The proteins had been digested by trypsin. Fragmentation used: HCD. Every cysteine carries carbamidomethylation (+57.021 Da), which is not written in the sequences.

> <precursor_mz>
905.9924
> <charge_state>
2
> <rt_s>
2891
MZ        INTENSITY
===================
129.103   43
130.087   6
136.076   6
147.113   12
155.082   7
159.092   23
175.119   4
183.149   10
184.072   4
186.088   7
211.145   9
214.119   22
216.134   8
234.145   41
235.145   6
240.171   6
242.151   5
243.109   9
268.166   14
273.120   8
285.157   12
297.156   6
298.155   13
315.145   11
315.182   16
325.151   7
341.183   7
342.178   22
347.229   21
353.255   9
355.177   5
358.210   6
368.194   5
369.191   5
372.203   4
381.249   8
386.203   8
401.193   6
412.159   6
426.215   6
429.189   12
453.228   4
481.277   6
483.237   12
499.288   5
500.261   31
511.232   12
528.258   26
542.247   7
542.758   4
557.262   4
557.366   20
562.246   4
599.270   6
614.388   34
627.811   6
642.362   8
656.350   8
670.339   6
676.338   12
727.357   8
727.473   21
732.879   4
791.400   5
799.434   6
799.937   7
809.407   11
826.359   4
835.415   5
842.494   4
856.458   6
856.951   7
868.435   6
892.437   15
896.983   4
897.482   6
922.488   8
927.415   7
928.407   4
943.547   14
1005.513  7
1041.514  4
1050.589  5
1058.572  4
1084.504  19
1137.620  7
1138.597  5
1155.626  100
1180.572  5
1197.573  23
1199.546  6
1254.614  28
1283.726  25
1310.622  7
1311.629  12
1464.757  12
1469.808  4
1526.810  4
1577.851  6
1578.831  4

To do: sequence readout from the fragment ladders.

The precursor ion at m/z 905.9924 carries charge 2+, so its neutral mass is 1809.970 Da.

y series from the C-terminal end, starting value H2O + H+ (19.018):
y1 147.113: +128.095 = K
y2 234.145: +87.032 = S
y3 347.229: +113.084 = L/I
y5 557.366: +210.137 = a gap, perhaps L/I + P
y6 614.388: +57.022 = G
y7 727.473: +113.085 = L/I
y8 842.494: +115.021 = D
y9 943.547: +101.053 = T
y10 1058.572: +115.025 = D
y11 1155.626: +97.054 = P
y12 1283.726: +128.100 = K
y13 1469.808: +186.082 = W
Beyond the last y ion, up to the whole peptide (MH+): 341.17 = a gap of unknown composition

b ions: N-terminus first, starting mass one proton (1.007):
b2 214.119: +213.112 = a gap, perhaps G + R, or N + V
b3 285.157: +71.038 = A
b4 342.178: +57.021 = G
b5 528.258: +186.080 = W
b6 656.350: +128.092 = K
b8 868.435: +212.085 = a gap, perhaps D + P
b10 1084.504: +216.069 = a gap, perhaps D + T, or E + S
b12 1254.614: +170.110 = a gap, perhaps A + V, or G + L/I
b14 1464.757: +210.143 = a gap, perhaps L/I + P
Last b -> MH+ - H2O (whole peptide): 328.21 = a gap of unknown composition

Partial sequence: [213.112]AGWKPDTDLG[210.143]LSK. L is written for L/I.

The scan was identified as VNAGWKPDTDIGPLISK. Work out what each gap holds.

VN weighs 213.111, for the gap of 213.112.
PL weighs 210.137, for the gap of 210.143.
The peptide's calculated mass is 1809.962 Da.

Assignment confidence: almost certain
Fragment ions:
147.113: y1
234.145: y2
347.229: y3
557.366: y5
614.388: y6
727.473: y7
842.494: y8
943.547: y9
1058.572: y10
1155.626: y11
1283.726: y12
642.362: y12²⁺
1469.808: y13
799.434: y15²⁺
856.458: y16²⁺
214.119: b2
285.157: b3
342.178: b4
528.258: b5
656.350: b6
868.435: b8
1084.504: b10
542.758: b10²⁺
1254.614: b12
627.811: b12²⁺
676.338: b13²⁺
1464.757: b14
732.879: b14²⁺
129.103: y1-H2O
130.087: y1-NH3
216.134: y2-H2O
1137.620: y11-H2O
1138.597: y11-NH3
325.151: b4-NH3
511.232: b5-NH3
1180.572: b11-NH3
500.261: a5
896.983: parent-H2O²⁺
897.482: parent-NH3²⁺
155.082: internal GP
183.149: internal PL-CO
186.088: internal NA
211.145: internal PL
243.109: internal NAG
268.166: internal IGP
315.145: internal AGW
315.182: internal WK
341.183: internal KPD
372.203: internal GWK
381.249: internal IGPL
429.189: internal NAGW
542.247: internal PDTDI
599.270: internal PDTDIG
159.092: immonium W
799.937: y15²⁺ M+1